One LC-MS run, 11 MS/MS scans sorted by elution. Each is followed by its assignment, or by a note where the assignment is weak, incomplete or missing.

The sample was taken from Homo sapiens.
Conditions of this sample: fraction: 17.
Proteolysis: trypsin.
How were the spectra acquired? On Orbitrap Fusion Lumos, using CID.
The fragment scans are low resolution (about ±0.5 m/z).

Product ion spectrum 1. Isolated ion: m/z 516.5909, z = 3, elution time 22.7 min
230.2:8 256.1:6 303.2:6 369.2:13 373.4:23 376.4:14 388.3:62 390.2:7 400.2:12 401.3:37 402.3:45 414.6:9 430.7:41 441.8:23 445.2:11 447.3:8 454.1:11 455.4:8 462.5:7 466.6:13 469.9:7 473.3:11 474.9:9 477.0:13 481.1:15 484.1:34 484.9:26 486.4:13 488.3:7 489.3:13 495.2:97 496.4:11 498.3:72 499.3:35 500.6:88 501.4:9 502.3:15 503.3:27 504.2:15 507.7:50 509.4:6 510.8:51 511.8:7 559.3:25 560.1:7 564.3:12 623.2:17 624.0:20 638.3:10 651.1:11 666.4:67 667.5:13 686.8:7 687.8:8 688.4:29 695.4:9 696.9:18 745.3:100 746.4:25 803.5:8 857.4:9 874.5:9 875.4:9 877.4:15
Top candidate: [+229.1629]-C[+57.0215]LYHGEGAQQR (prob. 0.99)
Marked peaks:
  303.2 y2
  373.4 y7(2+)
  390.2 b1
  402.3 b4(2+)
  430.7 b5(2+)
  441.8 y8(2+)
  495.2 b6(2+)
  502.3 y4
  503.3 b2
  510.8 parent-H2O(3+)
  559.3 y5 or b8(2+)
  623.2 b9(2+)
  638.3 a3
  666.4 b3
  667.5 b3 13C
  688.4 y6
  745.3 y7
  746.4 y7 13C
  803.5 b4

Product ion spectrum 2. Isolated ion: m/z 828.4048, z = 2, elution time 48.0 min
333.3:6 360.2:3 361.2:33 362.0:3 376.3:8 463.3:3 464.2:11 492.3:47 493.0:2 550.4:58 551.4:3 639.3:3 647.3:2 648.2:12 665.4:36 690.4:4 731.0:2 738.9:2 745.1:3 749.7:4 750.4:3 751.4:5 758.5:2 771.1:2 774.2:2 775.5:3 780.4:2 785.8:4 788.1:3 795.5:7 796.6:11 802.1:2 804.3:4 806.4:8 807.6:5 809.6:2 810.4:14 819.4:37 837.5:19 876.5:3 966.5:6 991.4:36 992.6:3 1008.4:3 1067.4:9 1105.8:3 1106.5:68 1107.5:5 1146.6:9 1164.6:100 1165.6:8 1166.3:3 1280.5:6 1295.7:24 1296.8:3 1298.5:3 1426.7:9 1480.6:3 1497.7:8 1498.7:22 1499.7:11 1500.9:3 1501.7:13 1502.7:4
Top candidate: [+229.1629]-MMPTEGDDSSK[+229.1629] (prob. 0.99)
Marked peaks:
  333.3 a1
  361.2 b1
  376.3 y1
  463.3 y2
  464.2 a2
  492.3 b2
  550.4 y3
  551.4 y3 13C
  647.3 y4-H2O
  648.2 y10(2+) or y4-NH3
  665.4 y4
  690.4 b4
  780.4 y5
  837.5 y6
  876.5 b6
  966.5 y7
  991.4 b7
  992.6 b7 13C
  1067.4 y8
  1106.5 b8
  1107.5 b8 13C
  1146.6 y9-H2O
  1164.6 y9
  1280.5 b10
  1295.7 y10
  1296.8 y10 13C

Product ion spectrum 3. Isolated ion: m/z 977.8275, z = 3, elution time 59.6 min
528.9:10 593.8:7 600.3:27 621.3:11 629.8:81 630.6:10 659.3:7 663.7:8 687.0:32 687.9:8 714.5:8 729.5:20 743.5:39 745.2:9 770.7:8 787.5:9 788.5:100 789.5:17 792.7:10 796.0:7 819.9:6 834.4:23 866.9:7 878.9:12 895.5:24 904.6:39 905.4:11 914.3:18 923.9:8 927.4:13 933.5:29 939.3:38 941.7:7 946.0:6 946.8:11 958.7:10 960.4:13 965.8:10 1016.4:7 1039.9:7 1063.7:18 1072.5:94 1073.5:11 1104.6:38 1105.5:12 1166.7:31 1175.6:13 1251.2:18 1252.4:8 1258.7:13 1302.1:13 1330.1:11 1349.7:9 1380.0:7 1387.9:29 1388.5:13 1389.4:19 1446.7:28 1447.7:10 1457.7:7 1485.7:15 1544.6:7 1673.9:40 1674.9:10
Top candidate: [+229.1629]-VVGDRENGSDNLPSSAGSGDK[+229.1629]PLSD (prob. 0.99)
Marked peaks:
  528.9 b8(2+)
  600.3 b4
  629.8 b10(2+)
  687.0 b11(2+)
  743.5 b12(2+)
  788.5 y5
  789.5 y5 13C
  866.9 b22(3+)
  878.9 b15(2+)
  904.6 b23(3+)
  933.5 b24(3+)
  1063.7 b20-H2O(2+)
  1072.5 b20(2+)
  1104.6 y9
  1105.5 y9 13C
  1166.7 y21(2+)
  1175.6 y10
  1251.2 b21(2+)
  1258.7 b10
  1302.1 y24(2+)
  1349.7 y12
  1446.7 y13
  1447.7 y13 13C
  1485.7 b12
  1673.9 y15
  1674.9 y15 13C

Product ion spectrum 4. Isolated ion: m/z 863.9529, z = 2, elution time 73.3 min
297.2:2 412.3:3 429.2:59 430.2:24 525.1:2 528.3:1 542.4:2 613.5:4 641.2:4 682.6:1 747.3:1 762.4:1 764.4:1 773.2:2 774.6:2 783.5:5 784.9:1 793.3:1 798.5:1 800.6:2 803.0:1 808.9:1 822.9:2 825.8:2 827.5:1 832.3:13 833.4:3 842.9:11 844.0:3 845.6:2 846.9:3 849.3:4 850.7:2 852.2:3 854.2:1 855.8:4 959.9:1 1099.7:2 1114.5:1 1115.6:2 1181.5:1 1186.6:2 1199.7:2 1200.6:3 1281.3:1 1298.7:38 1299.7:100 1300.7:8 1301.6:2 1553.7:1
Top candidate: no reliable match

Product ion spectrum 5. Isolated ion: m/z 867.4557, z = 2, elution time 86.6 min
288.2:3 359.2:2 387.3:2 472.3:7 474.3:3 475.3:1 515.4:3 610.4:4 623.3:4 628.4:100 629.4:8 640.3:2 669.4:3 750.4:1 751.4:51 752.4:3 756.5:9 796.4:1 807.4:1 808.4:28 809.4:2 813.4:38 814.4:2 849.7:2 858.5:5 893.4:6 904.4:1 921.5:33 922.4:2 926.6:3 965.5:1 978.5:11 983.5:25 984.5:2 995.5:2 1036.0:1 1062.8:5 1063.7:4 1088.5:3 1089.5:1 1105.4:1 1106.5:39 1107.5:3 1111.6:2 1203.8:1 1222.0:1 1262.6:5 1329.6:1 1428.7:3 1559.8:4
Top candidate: [+229.1629]-ELC[+47.9847]QGLGQPGSVLR (prob. 0.90)
Marked peaks:
  288.2 y2
  359.2 b1
  387.3 y3
  472.3 b2
  474.3 y4
  475.3 y4 13C
  610.4 y6-H2O
  623.3 b3
  628.4 y6
  629.4 y6 13C
  751.4 b4
  752.4 b4 13C
  756.5 y7
  808.4 b5
  809.4 b5 13C
  813.4 y8
  814.4 y8 13C
  858.5 parent-H2O(2+)
  893.4 a6
  921.5 b6
  922.4 b6 13C
  926.6 y9
  978.5 b7
  983.5 y10
  984.5 y10 13C
  1088.5 b8-H2O
  1106.5 b8
  1107.5 b8 13C
  1262.6 y12
  1329.6 b11-H2O
  1428.7 b12-H2O
  1559.8 b13

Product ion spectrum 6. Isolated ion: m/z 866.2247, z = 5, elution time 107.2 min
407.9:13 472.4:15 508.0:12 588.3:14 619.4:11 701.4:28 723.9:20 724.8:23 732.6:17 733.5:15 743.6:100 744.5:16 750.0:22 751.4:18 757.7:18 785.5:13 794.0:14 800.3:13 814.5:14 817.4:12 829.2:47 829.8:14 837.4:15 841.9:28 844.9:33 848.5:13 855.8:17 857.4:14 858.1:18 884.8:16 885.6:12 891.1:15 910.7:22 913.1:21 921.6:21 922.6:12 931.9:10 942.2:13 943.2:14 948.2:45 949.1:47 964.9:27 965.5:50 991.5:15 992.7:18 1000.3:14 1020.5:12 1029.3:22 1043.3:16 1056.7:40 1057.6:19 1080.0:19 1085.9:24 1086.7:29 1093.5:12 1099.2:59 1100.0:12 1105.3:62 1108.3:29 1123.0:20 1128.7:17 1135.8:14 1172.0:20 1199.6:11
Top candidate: [+229.1629]-EAASLLEAGEERPGEQSQGTQSQGSALQDPEC[+57.0215]FAHLLR with an M+1 precursor (prob. 0.98)
Marked peaks:
  588.3 b4
  701.4 b5
  743.6 b12(2+)
  750.0 y12(2+)
  814.5 b6
  829.2 y14(2+)
  921.6 y16(2+)
  948.2 y26(3+)
  949.1 b16(2+)
  992.7 b17(2+)
  1056.7 b18(2+)
  1105.3 y30(3+)
  1108.3 y20(2+)
  1135.8 b20(2+)
  1172.0 y21(2+)
  1199.6 b21(2+)

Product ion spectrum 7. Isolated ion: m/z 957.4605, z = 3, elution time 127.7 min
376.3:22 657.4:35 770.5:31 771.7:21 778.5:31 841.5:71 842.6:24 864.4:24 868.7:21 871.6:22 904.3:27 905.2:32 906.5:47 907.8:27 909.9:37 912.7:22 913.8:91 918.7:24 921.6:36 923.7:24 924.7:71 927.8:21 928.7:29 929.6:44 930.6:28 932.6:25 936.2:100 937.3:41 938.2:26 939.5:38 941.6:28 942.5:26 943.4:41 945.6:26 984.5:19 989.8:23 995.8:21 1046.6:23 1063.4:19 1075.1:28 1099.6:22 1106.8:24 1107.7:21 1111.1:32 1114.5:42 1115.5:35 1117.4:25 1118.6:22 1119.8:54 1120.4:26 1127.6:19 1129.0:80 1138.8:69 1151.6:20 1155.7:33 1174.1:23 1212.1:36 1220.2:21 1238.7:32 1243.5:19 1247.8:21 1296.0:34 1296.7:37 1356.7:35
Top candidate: [+229.1629]-IEDLN[+0.9840]EGM[+15.9949]DFDTMDIDLPPSK[+229.1629] (prob. 0.50); alternatively something unlisted (prob. 0.50)
Marked peaks:
  376.3 y1
  657.4 y4
  770.5 y5
  984.5 b7-NH3 or b15-H2O(2+)

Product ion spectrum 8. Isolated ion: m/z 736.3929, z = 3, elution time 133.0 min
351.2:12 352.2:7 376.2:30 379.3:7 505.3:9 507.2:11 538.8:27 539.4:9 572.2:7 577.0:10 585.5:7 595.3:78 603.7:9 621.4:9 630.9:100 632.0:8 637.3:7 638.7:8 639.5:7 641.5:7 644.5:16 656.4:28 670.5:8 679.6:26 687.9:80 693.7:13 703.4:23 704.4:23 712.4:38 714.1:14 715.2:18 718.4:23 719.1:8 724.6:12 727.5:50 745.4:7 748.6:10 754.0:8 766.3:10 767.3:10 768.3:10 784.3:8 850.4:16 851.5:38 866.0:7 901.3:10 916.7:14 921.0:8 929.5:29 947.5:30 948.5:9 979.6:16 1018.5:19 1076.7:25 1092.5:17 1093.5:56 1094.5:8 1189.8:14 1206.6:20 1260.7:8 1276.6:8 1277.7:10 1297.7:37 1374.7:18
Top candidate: [+229.1629]-LALTTAEFLAYQC[+47.9847]EK[+229.1629] (prob. 0.90)
Marked peaks:
  376.2 y1
  505.3 y2
  538.8 b8(2+)
  595.3 b9(2+)
  630.9 b10(2+)
  656.4 y3
  703.4 b11-H2O(2+)
  704.4 y9(2+)
  712.4 b11(2+)
  766.3 y4-H2O
  784.3 y4
  916.7 b14(2+)
  929.5 b7 or y5-H2O
  947.5 y5
  948.5 y5 13C
  1018.5 y6
  1076.7 b8
  1189.8 b9
  1260.7 b10

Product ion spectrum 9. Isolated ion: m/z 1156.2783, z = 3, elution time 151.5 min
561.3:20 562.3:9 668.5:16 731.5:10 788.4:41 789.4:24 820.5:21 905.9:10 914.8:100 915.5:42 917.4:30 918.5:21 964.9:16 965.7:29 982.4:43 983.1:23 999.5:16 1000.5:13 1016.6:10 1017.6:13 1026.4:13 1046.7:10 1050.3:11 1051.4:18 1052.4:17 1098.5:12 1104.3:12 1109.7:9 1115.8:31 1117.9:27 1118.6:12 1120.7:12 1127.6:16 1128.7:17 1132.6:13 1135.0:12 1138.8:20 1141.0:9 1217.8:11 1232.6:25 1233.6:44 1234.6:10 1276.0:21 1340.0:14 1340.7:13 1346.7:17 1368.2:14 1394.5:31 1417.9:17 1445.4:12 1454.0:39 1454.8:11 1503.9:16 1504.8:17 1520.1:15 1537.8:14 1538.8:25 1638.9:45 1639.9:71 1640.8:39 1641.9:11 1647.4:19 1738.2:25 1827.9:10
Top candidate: [+229.1629]-VLIISTSTTNDYTPQVSAITDVEGGLSDALR with an M+1 precursor (prob. 0.80); alternatively [+229.1629]-VLIISTSTTN[+0.9840]DYTPQVSAITDVEGGLSDALR (prob. 0.10)
A deamidated peptide is hard to tell from a heavier isotope of the unmodified one.
Marked peaks, taking the likeliest candidate:
  561.3 y5
  562.3 y5 13C
  668.5 b4
  731.5 y7
  788.4 y8
  789.4 y8 13C
  914.8 y18(2+)
  917.4 y9
  918.5 y9 13C
  964.9 y19(2+)
  982.4 b16(2+)
  999.5 y10-NH3
  1000.5 y10-NH3 13C
  1016.6 y10 or a8
  1046.7 y20(2+)
  1104.3 y21(2+)
  1117.9 b19(2+)
  1127.6 b9-H2O
  1232.6 y12
  1340.0 b23(2+)
  1346.7 a11
  1368.2 b24(2+)
  1503.9 y15 or y29-H2O(2+)
  1537.8 b12
  1638.9 b13
  1827.9 y18

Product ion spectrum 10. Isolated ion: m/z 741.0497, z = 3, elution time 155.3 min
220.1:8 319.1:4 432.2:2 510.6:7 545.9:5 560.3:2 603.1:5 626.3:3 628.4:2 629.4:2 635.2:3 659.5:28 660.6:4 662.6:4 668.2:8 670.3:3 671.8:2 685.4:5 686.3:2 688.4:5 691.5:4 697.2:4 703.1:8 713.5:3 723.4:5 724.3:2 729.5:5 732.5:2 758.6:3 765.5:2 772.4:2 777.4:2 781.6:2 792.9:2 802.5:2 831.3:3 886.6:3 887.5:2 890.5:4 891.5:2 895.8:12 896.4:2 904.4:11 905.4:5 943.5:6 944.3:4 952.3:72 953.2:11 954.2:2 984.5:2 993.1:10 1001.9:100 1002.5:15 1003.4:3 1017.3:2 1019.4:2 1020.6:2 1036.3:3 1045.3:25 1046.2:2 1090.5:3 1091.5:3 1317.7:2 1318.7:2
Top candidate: [+229.1629]-VFDWIEANLSEQQIVSN (prob. 0.99)
Marked peaks:
  220.1 y2
  319.1 y3
  432.2 y4
  659.5 b9(2+)
  670.3 y6-H2O
  688.4 y6
  703.1 b10(2+)
  777.4 b4
  890.5 b5
  891.5 b5 13C
  895.8 b13(2+)
  904.4 y8
  905.4 y8 13C
  952.3 b14(2+)
  1001.9 b15(2+)
  1002.5 b6-NH3
  1003.4 b6-NH3 13C
  1045.3 b16(2+)
  1090.5 b7
  1317.7 b9
  1318.7 b9 13C

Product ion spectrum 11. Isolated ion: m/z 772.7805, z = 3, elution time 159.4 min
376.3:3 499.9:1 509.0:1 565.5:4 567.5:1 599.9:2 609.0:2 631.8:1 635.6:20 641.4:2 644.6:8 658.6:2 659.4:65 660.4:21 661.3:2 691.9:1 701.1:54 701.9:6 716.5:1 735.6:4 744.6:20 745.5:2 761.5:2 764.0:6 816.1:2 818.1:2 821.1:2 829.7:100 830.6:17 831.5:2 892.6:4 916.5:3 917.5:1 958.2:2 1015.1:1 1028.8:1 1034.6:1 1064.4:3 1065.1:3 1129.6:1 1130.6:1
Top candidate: [+229.1629]-ILDLC[+57.0215]TALSALSGIPADK[+229.1629] (prob. 0.90)
Marked peaks:
  376.3 y1
  565.5 b8(2+)
  599.9 b9-H2O(2+)
  635.6 b10-H2O(2+)
  644.6 b10(2+)
  659.4 y4
  660.4 y4 13C
  701.1 b11(2+)
  735.6 b12-H2O(2+)
  744.6 b12(2+)
  764.0 b13-H2O(2+)
  829.7 b14(2+) or y6
  916.5 y7
  917.5 y7 13C